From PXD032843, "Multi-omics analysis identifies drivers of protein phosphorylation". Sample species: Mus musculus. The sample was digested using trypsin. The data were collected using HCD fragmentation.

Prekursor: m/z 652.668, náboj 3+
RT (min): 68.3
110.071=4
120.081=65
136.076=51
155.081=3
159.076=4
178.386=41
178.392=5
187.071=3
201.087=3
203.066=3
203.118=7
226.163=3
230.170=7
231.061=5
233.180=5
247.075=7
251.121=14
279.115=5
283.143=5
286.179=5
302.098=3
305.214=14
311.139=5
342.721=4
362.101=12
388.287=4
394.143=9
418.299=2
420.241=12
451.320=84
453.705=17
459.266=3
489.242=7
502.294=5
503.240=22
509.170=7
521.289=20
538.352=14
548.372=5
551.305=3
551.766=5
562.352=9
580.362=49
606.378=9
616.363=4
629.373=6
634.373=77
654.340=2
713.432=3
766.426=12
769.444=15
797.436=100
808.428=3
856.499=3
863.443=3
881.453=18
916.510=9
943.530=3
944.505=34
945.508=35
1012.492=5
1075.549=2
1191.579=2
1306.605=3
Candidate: (+304.21)-DTLYFMDDAEK(+304.21) (very high)
Formula: C75[13C]14H136N14[15N]4O28S | Theoretical neutral mass: 1954.9843 Da | Bonds covered: 9 of 10 | Protein's organism: Mus musculus | Residues the ladder does not order: D8-A9
Interpreted peaks:
110.071=4 "?"
120.081=65 "F immonium"
136.076=51 "Y immonium"
155.081=3 "?"
159.076=4 "int DA-CO"
178.386=41 "?"
178.392=5 "?"
187.071=3 "int DA"
201.087=3 "int AE"
203.066=3 "int DD-CO"
203.118=7 "?"
226.163=3 "y1++"
230.170=7 "?"
231.061=5 "int DD"
233.180=5 "?"
247.075=7 "int MD"
251.121=14 "int FM-CO"
279.115=5 "int FM"
283.143=5 "int YF-CO"
286.179=5 "?"
302.098=3 "int DDA"
305.214=14 "intact tag"
311.139=5 "int YF"
342.721=4 "?"
362.101=12 "int MDD"
388.287=4 "?"
394.143=9 "int FMD"
418.299=2 "?"
420.241=12 "b1+"
451.320=84 "y1+"
453.705=17 "?"
459.266=3 "?"
489.242=7 "?"
502.294=5 "?"
503.240=22 "?"
509.170=7 "int FMDD"
521.289=20 "b2+"
538.352=14 "?"
548.372=5 "?"
551.305=3 "?"
551.766=5 "?"
562.352=9 "y2-H2O+"
580.362=49 "y2+"
606.378=9 "a3+"
616.363=4 "b3-H2O+"
629.373=6 "?"
634.373=77 "b3+"
654.340=2 "?"
713.432=3 "?"
766.426=12 "y4+"
769.444=15 "a4+"
797.436=100 "b4+"
808.428=3 "?"
856.499=3 "?"
863.443=3 "y5-H2O+"
881.453=18 "y5+"
916.510=9 "a5+"
943.530=3 "?"
944.505=34 "b5+"
945.508=35 "b5+ iso1"
1012.492=5 "y6+"
1075.549=2 "b6+"
1191.579=2 "?"
1306.605=3 "?"